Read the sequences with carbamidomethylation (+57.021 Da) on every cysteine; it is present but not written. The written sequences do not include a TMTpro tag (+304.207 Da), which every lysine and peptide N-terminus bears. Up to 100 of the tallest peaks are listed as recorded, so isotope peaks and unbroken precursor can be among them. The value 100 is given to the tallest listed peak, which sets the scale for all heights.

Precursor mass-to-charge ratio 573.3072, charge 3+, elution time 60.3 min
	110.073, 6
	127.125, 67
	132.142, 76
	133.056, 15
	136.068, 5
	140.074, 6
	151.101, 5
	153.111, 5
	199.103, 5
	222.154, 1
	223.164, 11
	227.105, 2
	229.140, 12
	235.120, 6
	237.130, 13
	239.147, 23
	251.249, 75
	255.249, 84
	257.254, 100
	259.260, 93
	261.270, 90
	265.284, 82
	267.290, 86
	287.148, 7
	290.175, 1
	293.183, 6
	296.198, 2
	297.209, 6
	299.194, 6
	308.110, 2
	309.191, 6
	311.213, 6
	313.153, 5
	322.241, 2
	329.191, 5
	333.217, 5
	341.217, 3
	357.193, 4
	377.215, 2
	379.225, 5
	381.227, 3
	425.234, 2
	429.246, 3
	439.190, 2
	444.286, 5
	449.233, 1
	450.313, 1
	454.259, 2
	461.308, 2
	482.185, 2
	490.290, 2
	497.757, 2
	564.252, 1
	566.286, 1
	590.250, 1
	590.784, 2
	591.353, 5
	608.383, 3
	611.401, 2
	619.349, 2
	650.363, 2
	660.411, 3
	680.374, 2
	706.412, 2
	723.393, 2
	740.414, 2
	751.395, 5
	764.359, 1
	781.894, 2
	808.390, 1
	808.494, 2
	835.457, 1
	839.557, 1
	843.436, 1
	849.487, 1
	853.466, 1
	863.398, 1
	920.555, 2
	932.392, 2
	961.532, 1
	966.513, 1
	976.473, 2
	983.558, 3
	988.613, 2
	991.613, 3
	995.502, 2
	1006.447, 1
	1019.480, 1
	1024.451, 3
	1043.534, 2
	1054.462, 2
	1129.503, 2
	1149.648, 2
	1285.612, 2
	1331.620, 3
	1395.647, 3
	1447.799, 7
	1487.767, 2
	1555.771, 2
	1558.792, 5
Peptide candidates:
1. RFCPEADSK - probable
Molecular formula: C62[13C]14H122N16[15N]4O22S | Order not shown by the fragments: C3-P4, A6-D7, S8-K9
Assigned peaks: {"127.13": "reporter", "132.14": "reporter", "461.31": "b1", "497.76": "b5++", "590.78": "b7++", "591.35": "b2-NH3", "608.38": "b2", "706.41": "y4-H2O", "740.41": "a3", "751.40": "b3-NH3", "835.46": "y5-H2O", "853.47": "y5"}

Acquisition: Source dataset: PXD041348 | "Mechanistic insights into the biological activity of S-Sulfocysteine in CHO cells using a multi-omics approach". The sample under study is from Cricetulus griseus. Digestion was done with trypsin. Instrument for these spectra: timsTOF Pro.